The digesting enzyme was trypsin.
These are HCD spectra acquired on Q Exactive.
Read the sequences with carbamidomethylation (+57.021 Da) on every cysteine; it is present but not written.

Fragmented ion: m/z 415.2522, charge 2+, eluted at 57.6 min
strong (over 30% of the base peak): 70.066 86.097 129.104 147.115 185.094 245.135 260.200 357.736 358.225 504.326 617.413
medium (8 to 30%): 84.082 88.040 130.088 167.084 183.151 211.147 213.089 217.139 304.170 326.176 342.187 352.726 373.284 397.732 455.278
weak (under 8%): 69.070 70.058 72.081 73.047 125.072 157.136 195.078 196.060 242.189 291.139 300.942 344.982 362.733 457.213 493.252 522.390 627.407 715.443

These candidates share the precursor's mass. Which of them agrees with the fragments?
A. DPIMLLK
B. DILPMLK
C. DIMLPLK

(A)
Matched b and y ions by option: 9 for A, 3 for B and 3 for C.

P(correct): 99%
Peak annotations: 70.066 [imm P], 84.082 [imm K-NH3], 86.097 [imm L/I], 88.040 [a1+], 129.104 [y1-H2O+], 130.088 [y1-NH3+], 147.115 [y1+], 183.151 [int(PI-CO)], 185.094 [a2+], 195.078 [b2-H2O+], 211.147 [int(PI)], 213.089 [b2+], 217.139 [int(IM-CO)], 242.189 [y2-H2O+], 245.135 [int(IM)], 260.200 [y2+], 326.176 [b3+], 342.187 [int(PIM)], 357.736 [y6++], 373.284 [y3+], 457.213 [b4+], 504.326 [y4+], 617.413 [y5+]